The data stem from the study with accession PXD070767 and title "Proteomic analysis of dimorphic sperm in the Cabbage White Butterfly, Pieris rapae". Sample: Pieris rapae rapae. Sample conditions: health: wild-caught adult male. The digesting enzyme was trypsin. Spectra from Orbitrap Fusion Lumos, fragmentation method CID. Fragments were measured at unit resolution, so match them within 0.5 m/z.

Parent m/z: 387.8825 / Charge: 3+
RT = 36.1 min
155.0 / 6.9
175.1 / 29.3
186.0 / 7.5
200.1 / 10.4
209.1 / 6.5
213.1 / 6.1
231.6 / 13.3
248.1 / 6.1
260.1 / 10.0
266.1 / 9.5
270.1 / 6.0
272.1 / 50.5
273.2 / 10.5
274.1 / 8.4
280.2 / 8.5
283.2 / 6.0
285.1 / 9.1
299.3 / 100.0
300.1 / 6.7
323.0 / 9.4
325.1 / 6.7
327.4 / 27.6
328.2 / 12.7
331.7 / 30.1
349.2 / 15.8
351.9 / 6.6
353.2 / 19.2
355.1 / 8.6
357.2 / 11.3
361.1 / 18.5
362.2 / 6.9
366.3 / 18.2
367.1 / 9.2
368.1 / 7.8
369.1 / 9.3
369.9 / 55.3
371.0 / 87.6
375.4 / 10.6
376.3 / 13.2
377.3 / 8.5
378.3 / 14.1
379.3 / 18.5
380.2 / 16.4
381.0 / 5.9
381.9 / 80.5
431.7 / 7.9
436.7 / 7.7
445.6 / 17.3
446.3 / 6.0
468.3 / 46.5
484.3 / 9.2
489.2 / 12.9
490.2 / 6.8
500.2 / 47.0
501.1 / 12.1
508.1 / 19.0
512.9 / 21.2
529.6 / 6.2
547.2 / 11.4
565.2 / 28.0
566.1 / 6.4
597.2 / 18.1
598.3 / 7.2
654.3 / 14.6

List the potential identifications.
1. HKIEGPDLPR, 99%

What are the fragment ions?
175.1	y1
248.1	b2-H2O
266.1	b2
272.1	y2
283.2	b5(2+)
299.3	y5(2+)
331.7	b6(2+)
361.1	b3-H2O
379.3	b3
381.9	p-H2O(3+)
436.7	b8-H2O(2+)
445.6	b8(2+)
500.2	y4
501.1	y4 isotope
512.9	y9(2+)
547.2	b5-H2O
565.2	b5
566.1	b5 isotope
597.2	y5
598.3	y5 isotope
654.3	y6

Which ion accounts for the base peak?
Ion y5(2+) is the peak at m/z 299.3: the last 5 residues (PDLPR), charge 2+.